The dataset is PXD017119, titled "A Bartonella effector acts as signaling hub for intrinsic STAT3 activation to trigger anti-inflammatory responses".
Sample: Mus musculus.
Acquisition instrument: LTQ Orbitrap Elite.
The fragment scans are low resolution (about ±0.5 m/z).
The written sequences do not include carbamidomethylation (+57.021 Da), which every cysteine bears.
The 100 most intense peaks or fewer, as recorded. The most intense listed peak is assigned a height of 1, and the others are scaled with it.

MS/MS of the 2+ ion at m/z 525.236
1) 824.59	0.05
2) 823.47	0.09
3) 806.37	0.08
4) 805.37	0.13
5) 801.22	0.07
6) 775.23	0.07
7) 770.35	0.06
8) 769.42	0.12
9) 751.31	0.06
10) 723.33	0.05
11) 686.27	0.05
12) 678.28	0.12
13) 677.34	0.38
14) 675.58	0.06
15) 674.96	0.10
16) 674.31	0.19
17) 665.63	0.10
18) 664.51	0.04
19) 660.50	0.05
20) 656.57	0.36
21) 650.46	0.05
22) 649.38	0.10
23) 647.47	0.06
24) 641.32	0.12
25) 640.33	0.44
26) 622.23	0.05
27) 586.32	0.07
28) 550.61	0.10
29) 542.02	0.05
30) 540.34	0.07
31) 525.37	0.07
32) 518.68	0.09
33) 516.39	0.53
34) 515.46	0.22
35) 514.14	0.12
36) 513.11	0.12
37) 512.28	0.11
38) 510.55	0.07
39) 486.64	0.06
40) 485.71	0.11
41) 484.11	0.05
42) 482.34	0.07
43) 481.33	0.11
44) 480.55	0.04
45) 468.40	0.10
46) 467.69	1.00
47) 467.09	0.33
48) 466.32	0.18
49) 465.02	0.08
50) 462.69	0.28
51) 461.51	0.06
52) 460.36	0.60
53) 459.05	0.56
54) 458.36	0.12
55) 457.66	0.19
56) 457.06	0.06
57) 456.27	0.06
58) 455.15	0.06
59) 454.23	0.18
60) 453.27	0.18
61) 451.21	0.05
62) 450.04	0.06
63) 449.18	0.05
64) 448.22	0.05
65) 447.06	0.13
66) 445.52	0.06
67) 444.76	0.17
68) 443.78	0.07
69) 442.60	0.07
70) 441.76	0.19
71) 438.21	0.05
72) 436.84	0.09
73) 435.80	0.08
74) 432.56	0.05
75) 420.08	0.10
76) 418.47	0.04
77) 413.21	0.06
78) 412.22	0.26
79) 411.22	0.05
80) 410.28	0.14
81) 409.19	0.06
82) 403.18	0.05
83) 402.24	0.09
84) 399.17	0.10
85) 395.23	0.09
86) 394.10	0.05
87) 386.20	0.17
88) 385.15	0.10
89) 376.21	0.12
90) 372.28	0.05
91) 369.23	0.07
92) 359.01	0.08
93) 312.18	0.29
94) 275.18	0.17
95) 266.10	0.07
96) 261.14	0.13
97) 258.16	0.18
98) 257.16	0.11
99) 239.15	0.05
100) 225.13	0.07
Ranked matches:
1. S[Phospho]LEDLHQK 0.99
Molecular formula: C41H69N12O18P; Protein: Unconventional myosin-IXa (Myo9a, Q8C170); Location: 1259-1266; Taxon: Mus musculus; Measured neutral mass: 1048.457 Da
Annotated peaks:
y2-H2O: 257.16
y2-NH3: 258.16
y2: 275.18
b3-H3PO4: 312.18
y3-NH3: 395.23
b3: 410.28
b3 isotope: 411.22
y3: 412.22
y3 isotope: 413.21
y7 2+: 441.76
precursor-H2O 2+: 516.39
b5-H3PO4: 540.34
y5: 640.33
y5 isotope: 641.32
b6-H3PO4: 677.34
b6-H3PO4 isotope: 678.28
y6: 769.42
y6 isotope: 770.35
b6: 775.23
b7-H3PO4: 805.37
b7-H3PO4 isotope: 806.37